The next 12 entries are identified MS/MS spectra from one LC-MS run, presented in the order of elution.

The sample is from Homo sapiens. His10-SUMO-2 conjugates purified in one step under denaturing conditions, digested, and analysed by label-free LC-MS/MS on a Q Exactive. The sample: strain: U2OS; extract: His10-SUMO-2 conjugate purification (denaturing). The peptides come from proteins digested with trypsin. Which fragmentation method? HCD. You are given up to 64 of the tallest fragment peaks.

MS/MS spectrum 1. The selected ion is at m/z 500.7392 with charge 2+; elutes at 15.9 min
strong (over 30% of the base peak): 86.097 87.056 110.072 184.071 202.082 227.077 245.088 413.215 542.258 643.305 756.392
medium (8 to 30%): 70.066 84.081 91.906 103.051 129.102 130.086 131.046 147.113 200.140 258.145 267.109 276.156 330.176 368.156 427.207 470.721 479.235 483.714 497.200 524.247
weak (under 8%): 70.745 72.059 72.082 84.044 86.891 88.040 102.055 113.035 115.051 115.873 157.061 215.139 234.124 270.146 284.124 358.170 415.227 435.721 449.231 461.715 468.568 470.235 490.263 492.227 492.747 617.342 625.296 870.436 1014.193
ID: [Carbamyl]-SNLTEHEK
Estimated confidence: confident
Other candidates: none close
Modified residues: carbamylation on the N-terminus | Formula: C40H65N13O17 | Bonds covered: 7 of 7
Labelled peaks: 643.31 (y5), 227.08 (b2-18), 86.10 (immonium L/I), 87.06 (immonium N), 413.22 (y3), 110.07 (immonium H), 542.26 (y4), 756.39 (y6), 245.09 (b2), 84.08 (immonium K-17), 131.05 (b1), 267.11 (EH internal), 129.10 (y1-18), 427.21 (y7-17^2), 147.11 (y1), 103.05 (a1), 276.16 (y2), 497.20 (TEHE internal), 130.09 (y1-17), 524.25 (y4-18), 368.16 (TEH internal), 258.15 (y2-18), 330.18 (a3), 492.23 (precursor-17^2), 870.44 (y7), 435.72 (y7^2), 625.30 (y5-18), 358.17 (b3), 215.14 (LT internal), 102.06 (immonium E), 84.04 (immonium E-18)

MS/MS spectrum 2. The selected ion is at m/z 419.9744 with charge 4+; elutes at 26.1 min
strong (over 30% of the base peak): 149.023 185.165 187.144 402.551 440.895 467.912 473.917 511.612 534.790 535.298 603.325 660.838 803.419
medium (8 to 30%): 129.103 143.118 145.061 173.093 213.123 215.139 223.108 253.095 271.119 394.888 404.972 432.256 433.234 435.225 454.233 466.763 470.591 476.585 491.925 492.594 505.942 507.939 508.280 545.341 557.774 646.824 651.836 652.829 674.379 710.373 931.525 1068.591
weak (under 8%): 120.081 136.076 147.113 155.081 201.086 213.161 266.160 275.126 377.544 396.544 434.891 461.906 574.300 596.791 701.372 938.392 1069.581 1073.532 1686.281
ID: [Carbamyl]-TLVDHHKEELERK
Estimated confidence: confident
Other candidates: none close
Modified residues: carbamylation on the N-terminus | Formula: C71H117N23O24 | Bonds covered: 11 of 12
Labelled peaks: 473.92 (y11^3), 534.79 (y8^2), 402.55 (y9^3), 603.33 (y9^2), 660.84 (y10^2), 803.42 (y6), 511.61 (y12^3), 185.17 (LV-28 internal), 440.90 (y10^3), 129.10 (y1-18), 931.53 (y7), 674.38 (y5), 710.37 (y11^2), 545.34 (y4), 145.06 (b1), 651.84 (y10-18^2), 253.10 (DH internal), 454.23 (b4-18), 557.77 (b9-18^2), 432.26 (y3), 1068.59 (y8), 701.37 (y11-18^2), 275.13 (HH internal), 147.11 (y1), 266.16 (HK internal), 213.16 (LV internal)

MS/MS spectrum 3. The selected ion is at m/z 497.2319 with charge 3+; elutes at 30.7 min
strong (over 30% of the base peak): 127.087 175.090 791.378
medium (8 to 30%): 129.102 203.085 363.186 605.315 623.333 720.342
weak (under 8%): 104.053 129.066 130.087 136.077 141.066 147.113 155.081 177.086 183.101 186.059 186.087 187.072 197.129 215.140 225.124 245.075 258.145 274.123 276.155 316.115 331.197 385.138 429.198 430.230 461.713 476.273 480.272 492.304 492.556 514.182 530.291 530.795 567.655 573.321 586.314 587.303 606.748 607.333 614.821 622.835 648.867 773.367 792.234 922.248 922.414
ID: [Carbamyl]-PNNKAMADELSEK
Estimated confidence: fairly confident
Other candidates: none close
Modified residues: carbamylation on the N-terminus | Formula: C60H100N18O24S | Bonds covered: 9 of 12
Labelled peaks: 791.38 (y7), 175.09 (AM-28 internal), 720.34 (y6), 203.09 (AM internal), 605.32 (y5), 363.19 (y3), 129.10 (y1-18), 476.27 (y4), 922.41 (y8), 147.11 (y1), 130.09 (y1-17), 104.05 (immonium M), 316.12 (ADE internal), 461.71 (y8^2), 773.37 (y7-18), 276.16 (y2), 429.20 (ADEL internal), 187.07 (AD internal), 258.15 (y2-18), 587.30 (y5-18), 141.07 (b1), 274.12 (AMA internal), 245.08 (DE internal)

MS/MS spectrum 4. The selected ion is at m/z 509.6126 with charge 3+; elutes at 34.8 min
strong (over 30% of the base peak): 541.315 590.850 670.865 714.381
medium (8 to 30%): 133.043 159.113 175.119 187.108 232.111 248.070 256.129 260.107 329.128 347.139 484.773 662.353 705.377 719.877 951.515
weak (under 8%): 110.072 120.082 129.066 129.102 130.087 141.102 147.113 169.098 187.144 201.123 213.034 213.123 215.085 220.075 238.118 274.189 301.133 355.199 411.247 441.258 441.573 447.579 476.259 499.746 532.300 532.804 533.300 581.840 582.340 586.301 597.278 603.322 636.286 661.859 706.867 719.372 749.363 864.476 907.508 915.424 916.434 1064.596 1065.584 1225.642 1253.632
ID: VSC[Carbamidomethyl]VLSSNLRHVR
Estimated confidence: confident
Other candidates: none close
Modified residues: carbamidomethylation on C3 | Formula: C63H111N23O19S | Bonds covered: 9 of 12
Labelled peaks: 714.38 (y12^2), 541.32 (y9^2), 670.87 (y11^2), 590.85 (y10^2), 159.11 (a2), 484.77 (y8^2), 232.11 (C[Carbamidomethyl]V-28 internal), 329.13 (b3-18), 175.12 (y1), 187.11 (b2), 133.04 (immonium C(cam)), 705.38 (y12-18^2), 248.07 (SC[Carbamidomethyl] internal), 347.14 (b3), 260.11 (C[Carbamidomethyl]V internal), 662.35 (y11-17^2), 951.52 (y8-17), 110.07 (immonium H), 532.80 (y9-17^2), 1064.60 (y9-17), 411.25 (y3), 864.48 (y7-17), 582.34 (y10-17^2), 447.58 (y11^3), 441.26 (y7^2), 661.86 (y11-18^2), 476.26 (y8-17^2), 169.10 (b2-18), 274.19 (y2), 220.08 (SC[Carbamidomethyl]-28 internal), 581.84 (y10-18^2), 201.12 (LS internal)

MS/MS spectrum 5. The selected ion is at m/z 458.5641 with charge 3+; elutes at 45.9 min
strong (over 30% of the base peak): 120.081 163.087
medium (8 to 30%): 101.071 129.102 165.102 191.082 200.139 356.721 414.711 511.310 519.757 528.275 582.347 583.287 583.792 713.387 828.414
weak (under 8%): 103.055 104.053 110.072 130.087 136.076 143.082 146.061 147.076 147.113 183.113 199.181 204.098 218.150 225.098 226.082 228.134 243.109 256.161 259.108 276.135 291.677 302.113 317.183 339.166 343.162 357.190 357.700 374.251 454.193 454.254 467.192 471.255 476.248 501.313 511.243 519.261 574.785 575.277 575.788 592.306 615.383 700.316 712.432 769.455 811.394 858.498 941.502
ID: [Carbamyl]-FQNLDMAHRAK
Estimated confidence: confident
Other candidates: none close
Modified residues: carbamylation on the N-terminus | Formula: C58H92N20O17S | Bonds covered: 10 of 10
Labelled peaks: 120.08 (immonium F), 163.09 (a1), 583.79 (y10-17^2), 528.28 (y9^2), 828.41 (y7), 582.35 (y5), 511.31 (y4), 713.39 (y6), 200.14 (y2-18), 414.71 (y7^2), 129.10 (y1-18), 519.76 (y9-17^2), 191.08 (b1), 101.07 (immonium Q), 592.31 (y10^2), 471.26 (y8^2), 147.11 (y1), 228.13 (NL internal), 374.25 (y3), 110.07 (immonium H), 941.50 (y8), 104.05 (immonium M), 130.09 (y1-17), 343.16 (NLD internal), 243.11 (QN internal), 302.11 (b2-17), 291.68 (y5^2), 256.16 (y4^2), 218.15 (y2), 811.39 (y7-17)

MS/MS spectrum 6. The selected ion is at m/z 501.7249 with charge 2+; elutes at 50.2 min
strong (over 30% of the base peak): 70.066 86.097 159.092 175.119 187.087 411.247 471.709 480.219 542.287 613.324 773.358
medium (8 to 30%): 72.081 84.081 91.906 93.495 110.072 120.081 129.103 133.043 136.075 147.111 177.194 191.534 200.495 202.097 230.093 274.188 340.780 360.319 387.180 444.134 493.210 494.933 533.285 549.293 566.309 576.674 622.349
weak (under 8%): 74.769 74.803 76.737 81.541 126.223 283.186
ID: [Carbamyl]-WC[Carbamidomethyl]AMHVR
Estimated confidence: confident
Other candidates: none close
Modified residues: carbamylation on the N-terminus and carbamidomethylation on C2 | Formula: C42H63N15O10S2 | Bonds covered: 6 of 6
Labelled peaks: 613.32 (y5), 159.09 (immonium W), 773.36 (y6), 542.29 (y4), 411.25 (y3), 175.12 (y1), 387.18 (y6^2), 274.19 (y2), 230.09 (b1), 72.08 (immonium V), 110.07 (immonium H), 202.10 (a1), 133.04 (immonium C(cam)), 493.21 (precursor-17^2)

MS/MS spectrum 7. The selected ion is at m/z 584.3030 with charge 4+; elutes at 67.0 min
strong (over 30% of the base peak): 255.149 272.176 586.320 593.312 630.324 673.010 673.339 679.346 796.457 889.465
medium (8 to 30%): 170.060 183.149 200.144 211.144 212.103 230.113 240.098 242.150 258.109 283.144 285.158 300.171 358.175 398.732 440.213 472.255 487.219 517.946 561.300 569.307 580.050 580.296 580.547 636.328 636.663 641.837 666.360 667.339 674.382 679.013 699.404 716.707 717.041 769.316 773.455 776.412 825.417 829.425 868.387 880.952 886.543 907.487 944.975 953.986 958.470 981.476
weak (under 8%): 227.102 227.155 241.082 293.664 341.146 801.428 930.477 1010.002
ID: WLQEPEFQRMSALRLAAC[Carbamidomethyl]K
Estimated confidence: fairly confident
Other candidates: none close
Modified residues: carbamidomethylation on C18 | Formula: C103H164N30O28S2 | Bonds covered: 5 of 18
Labelled peaks: 889.47 (y15^2), 593.31 (y15^3), 272.18 (a2), 679.35 (y17^3+i), 717.04 (y18^3+i), 679.01 (y17^3), 953.99 (y16^2), 636.66 (y16^3+i), 300.17 (b2), 716.71 (y18^3), 880.95 (y15-17^2), 580.30 (precursor-17^4+i), 580.55 (precursor-17^4+2i), 944.98 (y16-18^2), 636.33 (y16^3), 580.05 (precursor-17^4), 776.41 (y13^2), 517.95 (y13^3)

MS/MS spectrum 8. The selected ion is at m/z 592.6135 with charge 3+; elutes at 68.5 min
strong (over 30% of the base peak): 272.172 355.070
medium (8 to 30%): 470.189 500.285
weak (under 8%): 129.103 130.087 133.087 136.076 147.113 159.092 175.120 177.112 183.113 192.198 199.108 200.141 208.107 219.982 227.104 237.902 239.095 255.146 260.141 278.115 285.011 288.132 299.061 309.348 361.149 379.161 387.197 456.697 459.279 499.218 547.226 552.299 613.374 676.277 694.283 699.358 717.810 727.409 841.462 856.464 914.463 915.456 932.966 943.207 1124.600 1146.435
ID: YNTWEPEENILDPR
Estimated confidence: confident
Other candidates: none close
Modified residues: none | Formula: C79H114N20O27 | Bonds covered: 10 of 13
Labelled peaks: 272.17 (y2), 500.29 (y4), 470.19 (PEEN internal), 136.08 (immonium Y), 175.12 (y1), 227.10 (EP internal), 676.28 (b5-18), 379.16 (b3), 613.37 (y5), 694.28 (b5), 856.46 (y7), 361.15 (b3-18), 727.41 (y6), 288.13 (TW internal), 255.15 (y2-17), 1146.44 (b9-17), 199.11 (EP-28 internal), 278.12 (b2), 547.23 (b4-18), 260.14 (TW-28 internal), 387.20 (y3), 159.09 (immonium W)

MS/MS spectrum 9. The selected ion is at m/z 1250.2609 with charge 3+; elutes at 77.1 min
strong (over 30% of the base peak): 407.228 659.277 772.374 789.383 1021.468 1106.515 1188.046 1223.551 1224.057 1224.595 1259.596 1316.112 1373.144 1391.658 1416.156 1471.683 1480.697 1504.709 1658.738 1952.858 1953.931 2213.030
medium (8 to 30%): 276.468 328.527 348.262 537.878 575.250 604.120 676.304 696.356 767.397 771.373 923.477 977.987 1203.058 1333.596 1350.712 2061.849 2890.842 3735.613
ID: TLSMENIQSLNAAYATSGPMYLSDHEGVASTTYPK via the M+1 peak
Estimated confidence: fairly confident
Other candidates: TLSMENIQ[Deamidated]SLNAAYATSGPMYLSDHEGVASTTYPK [doubtful]
Modified residues: none | Formula: C162H251N41O57S2 | Bonds covered: 13 of 34
Labelled peaks, assuming the first: 1106.52 (y21^2), 1224.06 (y23^2+i), 1471.68 (y28-17^2), 789.38 (b7), 1391.66 (y13), 1316.11 (y25^2), 1504.71 (y14), 407.23 (y3), 659.28 (b6-17), 1223.55 (y23^2), 1188.05 (y22^2), 1416.16 (y27^2), 772.37 (b7-18+i), 771.37 (b7-18), 696.36 (y6), 767.40 (y7), 676.30 (b6), 923.48 (y9)

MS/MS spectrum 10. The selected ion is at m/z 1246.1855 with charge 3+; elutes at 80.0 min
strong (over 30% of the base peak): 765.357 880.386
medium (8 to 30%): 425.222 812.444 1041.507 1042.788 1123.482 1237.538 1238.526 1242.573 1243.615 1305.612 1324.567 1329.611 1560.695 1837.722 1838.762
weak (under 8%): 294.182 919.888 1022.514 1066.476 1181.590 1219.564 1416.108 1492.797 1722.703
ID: VLQRWEGGDSNSDDYDLESDMSNGWDPNEMFK
Estimated confidence: fairly confident
Other candidates: none close
Modified residues: none | Formula: C158H226N42O60S2 | Bonds covered: 13 of 31
Labelled peaks: 765.36 (y6), 880.39 (y7), 812.44 (b6), 1123.48 (y9), 1324.57 (y11), 1237.54 (y10), 1242.57 (b11), 1041.51 (b9), 425.22 (y3), 1329.61 (b12), 1722.70 (b15), 1066.48 (y8), 294.18 (y2)

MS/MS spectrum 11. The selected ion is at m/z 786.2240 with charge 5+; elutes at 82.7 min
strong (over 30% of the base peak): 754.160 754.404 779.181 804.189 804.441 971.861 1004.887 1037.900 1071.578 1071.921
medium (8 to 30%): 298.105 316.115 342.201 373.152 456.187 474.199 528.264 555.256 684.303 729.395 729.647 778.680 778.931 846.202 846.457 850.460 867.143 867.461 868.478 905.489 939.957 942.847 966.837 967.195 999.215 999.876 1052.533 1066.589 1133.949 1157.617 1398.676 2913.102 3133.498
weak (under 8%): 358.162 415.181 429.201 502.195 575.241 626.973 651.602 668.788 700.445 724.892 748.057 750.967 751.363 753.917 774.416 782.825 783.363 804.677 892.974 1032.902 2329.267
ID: VLEDAWTVVSLDNQRSAQFEHTVLITSRGAQILTK via the M+1 peak
Estimated confidence: fairly confident
Other candidates: none close
Modified residues: none | Formula: C173H281N49O55 | Bonds covered: 9 of 34
Labelled peaks: 1071.92 (y29^3+i), 1004.89 (y27^3), 971.86 (y26^3), 1037.90 (y28^3), 1071.58 (y29^3), 942.85 (y25^3), 316.12 (EDA internal), 528.26 (b5), 474.20 (DAWT internal), 342.20 (b3), 373.15 (DAW internal), 298.11 (EDA-18 internal), 700.45 (y13^2), 502.20 (EDAW internal), 750.97 (y14^2), 429.20 (LEDA internal), 358.16 (LED internal)

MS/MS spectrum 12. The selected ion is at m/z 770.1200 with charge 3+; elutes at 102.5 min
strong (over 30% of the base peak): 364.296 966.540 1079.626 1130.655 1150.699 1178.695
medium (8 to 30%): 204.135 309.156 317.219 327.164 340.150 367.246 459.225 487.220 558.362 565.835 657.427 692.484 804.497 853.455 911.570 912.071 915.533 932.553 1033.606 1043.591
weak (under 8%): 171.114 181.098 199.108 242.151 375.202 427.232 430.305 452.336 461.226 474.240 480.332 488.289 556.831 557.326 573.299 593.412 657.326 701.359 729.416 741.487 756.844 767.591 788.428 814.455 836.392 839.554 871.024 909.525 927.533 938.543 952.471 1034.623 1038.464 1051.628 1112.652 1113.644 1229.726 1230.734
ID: [Gln->pyro-Glu]-QIDFPLRILVPTQFVGAIIGK
Estimated confidence: confident
Other candidates: none close
Modified residues: cyclisation to pyroglutamate on the N-terminus | Formula: C111H178N26O27 | Bonds covered: 14 of 20
Labelled peaks: 1178.70 (b10), 1079.63 (b9), 1130.66 (y11), 966.54 (b8), 1150.70 (a10), 804.50 (y8), 657.43 (y7), 558.36 (y6), 853.46 (b7), 565.84 (y11^2), 1033.61 (y10), 204.14 (y2), 327.16 (PTQ internal), 317.22 (y3), 912.07 (y17^2+i), 932.55 (y9), 367.25 (PLR internal), 340.15 (b3), 309.16 (PTQ-18 internal), 915.53 (y9-17), 459.23 (a4), 487.22 (b4), 692.48 (PLRILV internal), 911.57 (y17^2), 427.23 (b7^2), 1051.63 (a9), 242.15 (GAI internal), 1112.65 (y11-18), 593.41 (PLRIL internal), 1229.73 (y12), 573.30 (PTQFV internal), 938.54 (a8), 171.11 (IG internal), 375.20 (QFV internal), 430.31 (y4), 199.11 (PT internal), 556.83 (y11-18^2), 181.10 (PT-18 internal), 480.33 (PLRI internal)